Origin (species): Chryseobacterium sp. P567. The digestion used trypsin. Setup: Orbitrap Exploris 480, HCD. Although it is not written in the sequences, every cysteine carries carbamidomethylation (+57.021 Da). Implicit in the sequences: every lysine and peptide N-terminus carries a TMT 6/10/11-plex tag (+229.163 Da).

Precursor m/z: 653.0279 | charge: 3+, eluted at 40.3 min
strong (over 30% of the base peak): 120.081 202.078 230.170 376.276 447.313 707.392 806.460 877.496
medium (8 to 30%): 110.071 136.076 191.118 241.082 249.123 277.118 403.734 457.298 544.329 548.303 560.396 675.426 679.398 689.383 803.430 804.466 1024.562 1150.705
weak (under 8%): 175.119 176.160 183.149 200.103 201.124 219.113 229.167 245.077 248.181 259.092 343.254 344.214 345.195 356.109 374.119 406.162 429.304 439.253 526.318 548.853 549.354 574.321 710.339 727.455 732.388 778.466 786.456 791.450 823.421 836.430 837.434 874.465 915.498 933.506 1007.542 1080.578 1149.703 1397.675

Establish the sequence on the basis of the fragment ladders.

Precursor m/z 653.0279 at 3+ works out to 1956.062 Da neutral mass.

y-ion series, C-terminus onward, starting at 19.018 (water plus a proton):
y1 376.276: +357.258 = K(+229.16)
y2 447.313: +71.037 = A
y3 560.396: +113.083 = L/I
y4 675.426: +115.030 = D
y5 804.466: +129.040 = E
y6 933.506: +129.040 = E
y7 1080.578: +147.072 = F
From the end of the y ladder to the whole peptide (MH+): 876.49 = a gap of unknown composition

For the b series, read from the N-terminus and start from a proton (1.007):
b1 344.214: +343.207 = N with the terminal +229.16
b2 457.298: +113.084 = L/I
b3 544.329: +87.031 = S
b4 707.392: +163.063 = Y
b5 806.460: +99.068 = V
b6 877.496: +71.036 = A
b7 1024.562: +147.066 = F
b(n) 1397.675: +373.113 = a gap of unknown composition
Mass difference, last b ion to MH+ minus H2O: 541.38 = a gap of unknown composition

Spectrum assigned to NLSYVAFEEDLAK (calc. 1956.061 Da). These steps cannot tell L from I.

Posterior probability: 99%
Peaks accounted for: y1 (376.276), y2 (447.313), y3 (560.396), y4 (675.426), y5 (804.466), y6 (933.506), y7 (1080.578), b1 (344.214), b2 (457.298), b3 (544.329), b4 (707.392), b5 (806.460), b6 (877.496), b7 (1024.562), b10 (1397.675), y5-H2O (786.456), y6-H2O (915.498), b3-H2O (526.318), b4-H2O (689.383), b7-NH3 (1007.542), a2 (429.304), a4 (679.398), a5 (778.466), AF-CO internal (191.118), LS internal (201.124), AF internal (219.113), EE-H2O internal (241.082), ED internal (245.077), FE-CO internal (249.123), EE internal (259.092), FE internal (277.118), EED-H2O internal (356.109), EED internal (374.119), FEE internal (406.162), immonium F (120.081), immonium Y (136.076), tag ion (230.170)